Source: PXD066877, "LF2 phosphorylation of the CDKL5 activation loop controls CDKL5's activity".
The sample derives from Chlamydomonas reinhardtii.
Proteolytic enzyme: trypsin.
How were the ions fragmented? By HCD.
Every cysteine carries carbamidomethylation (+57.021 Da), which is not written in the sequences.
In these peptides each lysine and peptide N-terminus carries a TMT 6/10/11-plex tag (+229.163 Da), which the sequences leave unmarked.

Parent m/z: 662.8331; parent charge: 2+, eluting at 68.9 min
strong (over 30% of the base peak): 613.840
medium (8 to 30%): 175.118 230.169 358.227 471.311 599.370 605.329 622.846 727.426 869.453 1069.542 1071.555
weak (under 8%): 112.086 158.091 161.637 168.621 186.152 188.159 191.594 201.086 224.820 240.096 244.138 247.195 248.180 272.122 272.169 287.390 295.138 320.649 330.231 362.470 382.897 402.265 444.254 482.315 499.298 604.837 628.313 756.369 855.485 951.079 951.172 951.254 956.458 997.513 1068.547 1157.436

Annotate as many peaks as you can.
m/z 175.12: y1 +R
m/z 358.23: b1 +Q
m/z 471.31: b2 +L
m/z 599.37: b3 +Q
m/z 727.43: b4 +Q
m/z 855.49: b5 +Q
m/z 158.09: y1-NH3
m/z 244.14: y2-H3PO4
m/z 628.31: y5-H3PO4
m/z 756.37: y6-H3PO4
m/z 869.45: y7-H3PO4
m/z 330.23: a1
m/z 613.84: prec-H3PO4++
m/z 112.09: Imm-R-NH3
m/z 230.17: intact tag

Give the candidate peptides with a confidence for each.
#1 QLQQQQS[Phospho]R, 99%

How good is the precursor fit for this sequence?
Compared with the calculated m/z (662.8322), the error amounts to +1.3 ppm.